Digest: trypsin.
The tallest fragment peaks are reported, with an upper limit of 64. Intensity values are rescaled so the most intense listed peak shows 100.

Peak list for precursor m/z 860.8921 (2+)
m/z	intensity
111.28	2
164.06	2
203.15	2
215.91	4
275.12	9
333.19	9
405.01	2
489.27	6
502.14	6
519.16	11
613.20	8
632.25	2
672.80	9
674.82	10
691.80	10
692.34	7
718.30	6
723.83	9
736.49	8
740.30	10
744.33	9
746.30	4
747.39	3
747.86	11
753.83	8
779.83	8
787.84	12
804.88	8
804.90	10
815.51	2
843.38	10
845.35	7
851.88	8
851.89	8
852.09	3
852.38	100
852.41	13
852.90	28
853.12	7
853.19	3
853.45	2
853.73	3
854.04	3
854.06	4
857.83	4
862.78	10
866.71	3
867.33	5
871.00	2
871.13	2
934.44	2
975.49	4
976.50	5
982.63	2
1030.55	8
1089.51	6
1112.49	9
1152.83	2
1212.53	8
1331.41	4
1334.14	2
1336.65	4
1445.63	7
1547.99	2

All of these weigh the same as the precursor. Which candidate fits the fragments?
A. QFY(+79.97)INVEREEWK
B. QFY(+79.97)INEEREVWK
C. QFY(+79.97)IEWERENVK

The answer is A. Totals of matched b and y ions: 10 for A, 8 for B and 6 for C.

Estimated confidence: almost certain, 99%
Fragment assignments: 852.38 -> prec-17^2+; 787.84 -> b11^2+; 519.16 -> b3; 333.19 -> y2; 1112.49 -> b8-18; 851.89 -> prec-18^2+; 845.35 -> b6; 1445.63 -> y10; 502.14 -> b3-17; 1089.51 -> y8; 746.30 -> b5; 975.49 -> y7; 747.39 -> y5; 632.25 -> b4